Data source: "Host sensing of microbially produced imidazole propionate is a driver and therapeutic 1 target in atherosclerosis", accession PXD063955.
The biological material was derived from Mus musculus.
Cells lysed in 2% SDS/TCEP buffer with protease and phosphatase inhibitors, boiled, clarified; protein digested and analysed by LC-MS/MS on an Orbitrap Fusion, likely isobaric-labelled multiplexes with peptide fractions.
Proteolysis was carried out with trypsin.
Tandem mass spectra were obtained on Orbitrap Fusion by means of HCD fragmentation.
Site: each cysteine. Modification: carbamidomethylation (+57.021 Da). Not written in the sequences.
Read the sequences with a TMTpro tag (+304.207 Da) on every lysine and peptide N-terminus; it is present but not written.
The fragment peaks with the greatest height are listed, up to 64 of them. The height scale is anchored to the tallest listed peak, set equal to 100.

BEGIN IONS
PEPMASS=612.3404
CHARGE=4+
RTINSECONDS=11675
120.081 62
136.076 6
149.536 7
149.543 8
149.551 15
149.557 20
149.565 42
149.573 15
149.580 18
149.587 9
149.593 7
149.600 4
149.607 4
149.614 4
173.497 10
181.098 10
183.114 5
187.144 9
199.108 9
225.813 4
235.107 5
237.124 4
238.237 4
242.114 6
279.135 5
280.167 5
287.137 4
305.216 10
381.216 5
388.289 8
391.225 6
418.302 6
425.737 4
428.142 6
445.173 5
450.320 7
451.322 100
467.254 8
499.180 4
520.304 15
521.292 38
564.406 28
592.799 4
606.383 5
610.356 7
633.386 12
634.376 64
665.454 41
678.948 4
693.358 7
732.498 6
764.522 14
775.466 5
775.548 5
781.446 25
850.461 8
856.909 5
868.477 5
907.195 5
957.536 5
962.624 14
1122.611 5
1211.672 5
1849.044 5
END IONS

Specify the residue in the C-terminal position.
K = lysine.

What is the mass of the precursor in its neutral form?
In daltons, 2445.332, from (m/z − 1.00728) × 4.

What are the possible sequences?
SQ(deam)IFSTASDNQPTVTIK
How sure: fairly high

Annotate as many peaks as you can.
  451.322 y1
  564.406 y2
  665.454 y3
  764.522 y4
  962.624 y6
  521.292 b2
  634.376 b3
  781.446 b4
  868.477 b5
  850.461 b5-H2O
  606.383 a3
  181.098 internal-PT-H2O
  199.108 internal-PT
  235.107 internal-FS
  445.173 internal-SDNQ
  120.081 immonium F
  305.216 whole tag

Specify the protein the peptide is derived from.
Endoplasmic reticulum chaperone BiP (Hspa5, P20029), residues 449 to 465.

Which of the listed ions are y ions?
y1, y2, y3, y4 and y6.

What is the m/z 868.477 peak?
m/z 868.477 is assigned as b5, that is, the first 5 residues (SQIFS), charge 1+.